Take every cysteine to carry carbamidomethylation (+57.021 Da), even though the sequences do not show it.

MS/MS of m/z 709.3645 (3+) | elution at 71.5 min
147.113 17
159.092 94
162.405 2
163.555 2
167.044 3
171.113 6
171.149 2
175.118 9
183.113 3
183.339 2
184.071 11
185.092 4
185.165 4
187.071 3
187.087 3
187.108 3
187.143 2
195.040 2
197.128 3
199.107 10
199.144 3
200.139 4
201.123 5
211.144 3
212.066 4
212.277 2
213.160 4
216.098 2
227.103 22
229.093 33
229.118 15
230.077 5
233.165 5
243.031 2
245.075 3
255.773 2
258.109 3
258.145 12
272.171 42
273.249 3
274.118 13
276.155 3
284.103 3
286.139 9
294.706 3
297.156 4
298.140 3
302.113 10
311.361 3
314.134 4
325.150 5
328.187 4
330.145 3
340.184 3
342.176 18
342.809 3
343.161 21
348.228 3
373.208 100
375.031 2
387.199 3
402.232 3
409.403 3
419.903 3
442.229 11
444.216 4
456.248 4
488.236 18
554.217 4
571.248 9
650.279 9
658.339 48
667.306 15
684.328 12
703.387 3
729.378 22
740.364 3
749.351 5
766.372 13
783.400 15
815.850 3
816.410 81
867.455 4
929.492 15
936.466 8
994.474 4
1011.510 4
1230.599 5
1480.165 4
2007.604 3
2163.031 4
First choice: NNINDLVIDWLSAGLDPEK
Conf.: 99%
Modified residues: none | Elemental formula: C94H148N24O32 | Monoisotopic mass: 2125.0691 Da | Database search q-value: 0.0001 | Source protein: Tryptophan--tRNA ligase (trpS, A3DD92) | Position in protein: 59-77 | Measured neutral mass: 2125.072 Da | Stretches of unproven order: N4-D5, G14-L15
Assignments: 147.113 -> y1 | 159.092 -> imm W | 171.113 -> internal GL | 183.113 -> internal LS-H2O | 185.165 -> internal LV-CO | 187.108 -> y3^2 | 199.107 -> internal PE-CO | 201.123 -> internal LS | 212.066 -> b2-NH3 | 213.160 -> internal LV | 216.098 -> internal SAG | 227.103 -> internal PE | 229.093 -> b2 | 229.118 -> internal DL | 230.077 -> internal ND | 258.145 -> y2-H2O | 274.118 -> internal DW-CO | 276.155 -> y2 | 286.139 -> internal GLD | 302.113 -> internal DW | 325.150 -> b3-NH3 | 328.187 -> internal DLV | 342.176 -> b3 | 343.161 -> internal IND | 373.208 -> y3 | 387.199 -> internal WLS | 442.229 -> internal NDLV | 456.248 -> y9-H2O^2 | 488.236 -> y4 | 554.217 -> b5-NH3 | 571.248 -> b5 | 658.339 -> y6 | 667.306 -> b6-NH3 | 684.328 -> b6 | 729.378 -> y7 | 766.372 -> b7-NH3 | 783.400 -> b7 | 816.410 -> y8 | 929.492 -> y9 | 1011.510 -> b9 | 1230.599 -> y11

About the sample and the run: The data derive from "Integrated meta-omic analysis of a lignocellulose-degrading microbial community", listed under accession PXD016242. The sample: organism: SEM1b microbial consortium (Ruminiclostridium thermocellum, Coprothermobacter proteolyticus, Methanothermobacter thermautotrophicus and others); material: cells from culture; medium: spruce cellulose medium; time: 13 h. Digestion of the proteins employed trypsin. Measured on Q Exactive (HCD).